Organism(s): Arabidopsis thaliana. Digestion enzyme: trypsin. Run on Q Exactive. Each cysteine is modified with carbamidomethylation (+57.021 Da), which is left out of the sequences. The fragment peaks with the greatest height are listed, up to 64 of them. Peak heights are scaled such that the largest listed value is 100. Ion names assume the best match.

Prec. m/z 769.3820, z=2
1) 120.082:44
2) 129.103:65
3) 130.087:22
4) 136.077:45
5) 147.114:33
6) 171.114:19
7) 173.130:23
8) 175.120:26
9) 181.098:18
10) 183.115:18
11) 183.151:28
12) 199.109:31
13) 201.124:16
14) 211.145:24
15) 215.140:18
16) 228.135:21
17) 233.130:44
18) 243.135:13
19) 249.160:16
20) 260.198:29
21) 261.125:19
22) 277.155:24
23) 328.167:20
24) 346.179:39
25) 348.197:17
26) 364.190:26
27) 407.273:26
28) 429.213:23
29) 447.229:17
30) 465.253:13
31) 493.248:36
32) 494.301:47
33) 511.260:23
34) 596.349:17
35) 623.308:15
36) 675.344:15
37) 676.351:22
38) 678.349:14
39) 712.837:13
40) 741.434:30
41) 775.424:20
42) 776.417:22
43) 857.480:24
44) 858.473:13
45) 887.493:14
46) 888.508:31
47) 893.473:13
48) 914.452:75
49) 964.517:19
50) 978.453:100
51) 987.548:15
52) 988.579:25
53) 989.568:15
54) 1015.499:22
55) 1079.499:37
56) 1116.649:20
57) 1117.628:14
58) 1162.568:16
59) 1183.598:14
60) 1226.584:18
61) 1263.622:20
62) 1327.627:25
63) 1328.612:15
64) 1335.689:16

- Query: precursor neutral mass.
  That works out to 1536.749 Da: (m/z − 1.00728) × 2.

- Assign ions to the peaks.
  147.11: y1 +K | 260.20: y2 +L | 623.31: y5 +SEM(ox) | 978.45: y8 +PEE | 1079.50: y9 +T | 1226.58: y10 +F | 1327.63: y11 +T | 712.84: y12++ +P | 211.15: b2 +LP | 129.10: y1-H2O | 130.09: y1-NH3 | 914.45: y8-CH4SO | 1015.50: y9-CH4SO | 1162.57: y10-CH4SO | 1263.62: y11-CH4SO | 183.15: a2 | 328.17: internal PTF-H2O | 346.18: internal PTF | 447.23: internal PTFT | 120.08: imm(F)

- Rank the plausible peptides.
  {"LPTFTPEESEM(ox)LK": "99%"}

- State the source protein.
  Beta-glucosidase 16 (BGLU16, Q9M1D0), residues 320 to 332 (shared; other genes: 2).

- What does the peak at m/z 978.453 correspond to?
  For m/z 978.453, the assignment is y8: the last 8 residues (PEESEMLK), charge 1+.